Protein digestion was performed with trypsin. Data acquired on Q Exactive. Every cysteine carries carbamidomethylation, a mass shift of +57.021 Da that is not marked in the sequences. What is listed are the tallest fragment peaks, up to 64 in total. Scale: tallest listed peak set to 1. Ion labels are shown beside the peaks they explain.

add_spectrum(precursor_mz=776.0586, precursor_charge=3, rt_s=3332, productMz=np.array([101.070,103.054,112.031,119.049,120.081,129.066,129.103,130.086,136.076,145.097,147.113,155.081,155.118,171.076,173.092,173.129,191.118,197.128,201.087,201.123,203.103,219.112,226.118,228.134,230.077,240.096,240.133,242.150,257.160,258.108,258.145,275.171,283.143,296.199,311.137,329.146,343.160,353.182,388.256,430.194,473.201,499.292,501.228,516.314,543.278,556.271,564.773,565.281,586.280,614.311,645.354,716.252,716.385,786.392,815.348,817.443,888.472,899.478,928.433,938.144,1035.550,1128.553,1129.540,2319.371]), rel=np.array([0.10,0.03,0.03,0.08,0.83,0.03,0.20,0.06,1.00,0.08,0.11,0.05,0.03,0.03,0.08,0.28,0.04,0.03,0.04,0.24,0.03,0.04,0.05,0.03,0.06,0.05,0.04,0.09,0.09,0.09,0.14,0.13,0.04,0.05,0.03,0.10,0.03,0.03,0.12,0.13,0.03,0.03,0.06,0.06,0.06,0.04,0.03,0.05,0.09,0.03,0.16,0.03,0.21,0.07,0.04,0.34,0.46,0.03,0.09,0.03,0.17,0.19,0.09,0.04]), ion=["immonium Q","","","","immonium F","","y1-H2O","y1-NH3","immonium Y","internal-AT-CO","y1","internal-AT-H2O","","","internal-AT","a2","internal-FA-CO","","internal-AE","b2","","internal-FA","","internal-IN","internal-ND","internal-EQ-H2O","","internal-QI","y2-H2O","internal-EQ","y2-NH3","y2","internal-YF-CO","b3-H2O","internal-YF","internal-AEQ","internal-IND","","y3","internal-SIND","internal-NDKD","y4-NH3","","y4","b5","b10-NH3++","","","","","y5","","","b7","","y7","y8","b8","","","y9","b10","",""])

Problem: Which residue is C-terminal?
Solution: K, that is, lysine.

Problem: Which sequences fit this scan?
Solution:
1. LSINDKDINDYFATAEQIQK, probability 99%

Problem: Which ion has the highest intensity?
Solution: The peak at m/z 136.076 belongs to immonium Y, i.e. the immonium ion of tyrosine.

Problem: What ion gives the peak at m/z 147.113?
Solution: The signal at m/z 147.113 corresponds to y1, namely the last residue (K), charge 1+.

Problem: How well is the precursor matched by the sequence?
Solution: Error +2.2 ppm vs. calculated m/z 776.0569.